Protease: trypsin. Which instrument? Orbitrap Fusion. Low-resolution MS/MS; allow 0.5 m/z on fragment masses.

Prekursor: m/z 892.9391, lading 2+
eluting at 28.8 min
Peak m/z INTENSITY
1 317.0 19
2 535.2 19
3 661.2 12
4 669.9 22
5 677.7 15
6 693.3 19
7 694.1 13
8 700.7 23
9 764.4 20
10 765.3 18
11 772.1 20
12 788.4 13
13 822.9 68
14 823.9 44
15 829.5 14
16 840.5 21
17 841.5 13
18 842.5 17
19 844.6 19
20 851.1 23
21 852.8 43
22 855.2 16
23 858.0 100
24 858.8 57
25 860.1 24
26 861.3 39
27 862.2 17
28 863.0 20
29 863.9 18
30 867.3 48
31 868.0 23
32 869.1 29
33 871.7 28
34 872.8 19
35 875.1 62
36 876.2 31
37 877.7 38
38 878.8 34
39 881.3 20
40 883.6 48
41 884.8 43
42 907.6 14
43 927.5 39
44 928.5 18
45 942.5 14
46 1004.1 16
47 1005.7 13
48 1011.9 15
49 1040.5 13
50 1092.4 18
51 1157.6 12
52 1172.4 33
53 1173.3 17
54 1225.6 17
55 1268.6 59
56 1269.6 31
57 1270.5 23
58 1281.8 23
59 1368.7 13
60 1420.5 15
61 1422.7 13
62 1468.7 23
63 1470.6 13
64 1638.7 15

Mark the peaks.
mz,ion
535.2,y5
693.3,y7
764.4,y8
927.5,y9
1040.5,y10
1268.6,y12
1468.7,y14
317.0,b3
1092.4,b10
1420.5,b14
1638.7,b16
840.5,b8-18
883.6,p-18^2
841.5,b8-18 M+1
928.5,y9 M+1
1269.6,y12 M+1

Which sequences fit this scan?
C(cam)GVTVNNLYATGGIAM(ox)K
Confidence: almost certain

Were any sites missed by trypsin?
Missed cleavages: none.

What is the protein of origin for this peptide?
Ribulokinase (araB, A0AAC9QUT7), residues 434 to 450.

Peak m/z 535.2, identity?
The signal at m/z 535.2 is annotated y5: the last 5 residues (GIAMK), charge 1+.

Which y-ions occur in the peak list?
y5, y7, y8, y9, y10, y12 and y14.